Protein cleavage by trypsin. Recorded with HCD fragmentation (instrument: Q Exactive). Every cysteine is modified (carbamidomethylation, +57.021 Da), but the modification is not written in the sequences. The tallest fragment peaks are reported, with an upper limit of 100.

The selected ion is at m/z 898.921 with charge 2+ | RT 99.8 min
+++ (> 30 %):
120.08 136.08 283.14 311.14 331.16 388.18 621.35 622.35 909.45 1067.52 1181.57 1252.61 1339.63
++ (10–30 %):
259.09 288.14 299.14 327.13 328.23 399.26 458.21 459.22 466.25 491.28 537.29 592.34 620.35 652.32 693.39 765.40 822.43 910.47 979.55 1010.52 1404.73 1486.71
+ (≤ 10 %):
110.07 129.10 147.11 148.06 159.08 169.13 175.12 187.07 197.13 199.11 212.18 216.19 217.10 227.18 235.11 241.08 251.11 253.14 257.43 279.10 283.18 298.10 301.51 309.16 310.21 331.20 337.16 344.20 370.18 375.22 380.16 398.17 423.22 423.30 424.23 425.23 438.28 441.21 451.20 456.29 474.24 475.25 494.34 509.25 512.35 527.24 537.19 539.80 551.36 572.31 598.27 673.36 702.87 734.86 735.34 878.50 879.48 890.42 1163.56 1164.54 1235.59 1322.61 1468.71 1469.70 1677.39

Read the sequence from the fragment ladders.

The neutral mass calculated from the precursor m/z 898.921 and charge 2+ is 1795.827 Da.

The y ions, taken from the C-terminus, build up from water plus a proton (19.018):
y1 147.11: +128.09 = K
y? 491.28: +344.17 = a gap that this step does not resolve
y? 592.34: +101.06 = T
y? 693.39: +101.05 = T
y? 822.43: +129.04 = E
y? 909.45: +87.02 = S
y? 1010.52: +101.07 = T
y? 1067.52: +57.00 = G
y? 1181.57: +114.05 = N
y? 1252.61: +71.04 = A
y? 1339.63: +87.02 = S
y? 1486.71: +147.08 = F
Remaining mass between the last y ion and MH+: 310.12 = a gap consistent with F + Y

b series | from N-terminus | start H+ (1.007):
b2 311.14: +310.13 = a gap consistent with F + Y
b3 458.21: +147.07 = F

These singly charged ions give only part of the sequence: [310.13]FSANGTSETT[344.17]K.

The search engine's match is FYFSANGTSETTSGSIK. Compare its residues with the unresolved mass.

FY weighs 310.132, for the gap of 310.13.
SGSI weighs 344.170, for the gap of 344.17.
The whole peptide comes to 1795.826 Da, against 1795.827 measured.

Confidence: 0.99
Annotated peaks:
m/z 147.11: y1
m/z 491.28: y5
m/z 592.34: y6
m/z 693.39: y7
m/z 822.43: y8
m/z 909.45: y9
m/z 1010.52: y10
m/z 1067.52: y11
m/z 1181.57: y12
m/z 1252.61: y13
m/z 1339.63: y14
m/z 1486.71: y15
m/z 311.14: b2
m/z 458.21: b3
m/z 129.10: y1-H2O
m/z 1163.56: y12-H2O
m/z 1164.54: y12-NH3
m/z 1235.59: y13-NH3
m/z 1322.61: y14-NH3
m/z 1468.71: y15-H2O
m/z 1469.70: y15-NH3
m/z 734.86: y15-H2O²⁺
m/z 735.34: y15-NH3²⁺
m/z 598.27: b5-H2O
m/z 283.14: a2
m/z 890.42: p-NH3²⁺
m/z 159.08: int. SA
m/z 217.10: int. FS-H2O
m/z 235.11: int. FS
m/z 380.16: int. YFS-H2O
m/z 398.17: int. YFS
m/z 120.08: Imm-F
m/z 136.08: Imm-Y